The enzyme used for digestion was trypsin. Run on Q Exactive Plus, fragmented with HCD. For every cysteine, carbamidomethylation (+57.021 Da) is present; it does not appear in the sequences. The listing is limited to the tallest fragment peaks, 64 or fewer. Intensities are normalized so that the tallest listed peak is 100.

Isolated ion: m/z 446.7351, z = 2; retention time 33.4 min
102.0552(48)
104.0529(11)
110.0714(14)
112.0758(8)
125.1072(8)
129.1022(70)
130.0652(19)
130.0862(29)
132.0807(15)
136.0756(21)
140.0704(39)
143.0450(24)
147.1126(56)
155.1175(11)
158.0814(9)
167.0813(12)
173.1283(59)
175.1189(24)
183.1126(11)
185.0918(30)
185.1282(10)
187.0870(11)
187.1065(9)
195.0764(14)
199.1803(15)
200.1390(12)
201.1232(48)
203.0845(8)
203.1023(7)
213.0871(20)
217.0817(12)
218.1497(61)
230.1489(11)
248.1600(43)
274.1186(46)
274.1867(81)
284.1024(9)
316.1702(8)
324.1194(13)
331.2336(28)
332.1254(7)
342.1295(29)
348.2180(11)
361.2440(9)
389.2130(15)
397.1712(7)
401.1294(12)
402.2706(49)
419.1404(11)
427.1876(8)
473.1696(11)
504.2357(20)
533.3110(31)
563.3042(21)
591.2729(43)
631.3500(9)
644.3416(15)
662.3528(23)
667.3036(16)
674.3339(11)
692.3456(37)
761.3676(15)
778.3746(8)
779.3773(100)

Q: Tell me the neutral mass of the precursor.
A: Mass (neutral) 891.456 Da, computed as (m/z − 1.00728) × 2.

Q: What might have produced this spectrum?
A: LSEDSLTK
Reliability: 99%
Competing matches: nothing close

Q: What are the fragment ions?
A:
102.06,immonium E
129.10,y1-H2O
130.09,y1-NH3
147.11,y1
173.13,a2
183.11,b2-H2O
201.12,b2
230.15,y2-H2O
248.16,y2
361.24,y3
419.14,internal-SEDS
563.30,y5
674.33,y6-H2O
692.35,y6
761.37,y7-H2O
779.38,y7
Another precursor seems to contribute: ETEMALAK, charge 2, m/z 446.72; its peaks: y2 218.15, y3 331.23, y4 402.27, y5 533.31, y6 662.35